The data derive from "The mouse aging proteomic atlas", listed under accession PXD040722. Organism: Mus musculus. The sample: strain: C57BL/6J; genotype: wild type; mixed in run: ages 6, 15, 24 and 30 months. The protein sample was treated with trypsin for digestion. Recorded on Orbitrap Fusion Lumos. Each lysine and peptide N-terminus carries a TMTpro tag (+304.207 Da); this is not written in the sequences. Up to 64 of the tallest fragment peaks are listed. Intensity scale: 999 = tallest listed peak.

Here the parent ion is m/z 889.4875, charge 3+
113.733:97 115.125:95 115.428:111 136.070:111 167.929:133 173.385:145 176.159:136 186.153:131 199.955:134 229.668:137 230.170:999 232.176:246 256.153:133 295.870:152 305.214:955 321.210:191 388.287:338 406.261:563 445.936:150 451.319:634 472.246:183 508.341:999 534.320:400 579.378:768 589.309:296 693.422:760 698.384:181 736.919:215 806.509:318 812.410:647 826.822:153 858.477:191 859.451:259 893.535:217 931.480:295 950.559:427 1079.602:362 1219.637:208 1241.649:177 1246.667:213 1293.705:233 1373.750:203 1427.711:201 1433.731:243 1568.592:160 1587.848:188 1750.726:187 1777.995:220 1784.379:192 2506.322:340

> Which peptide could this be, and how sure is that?
TQYDKEVDEGSLNAGK - 99%

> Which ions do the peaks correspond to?
- y1, 451.319
- y2, 508.341
- y3, 579.378
- y4, 693.422
- y5, 806.509
- y6, 893.535
- y7, 950.559
- y8, 1079.602
- y10, 1293.705
- b1, 406.261
- b2, 534.320
- b4, 812.410
- b6, 1373.750
- b7²⁺, 736.919
- b8, 1587.848
- y9-NH3²⁺, 589.309
- intact tag, 305.214

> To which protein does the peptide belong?
Hexokinase HKDC1 (Hkdc1, Q91W97), residues 720 to 735.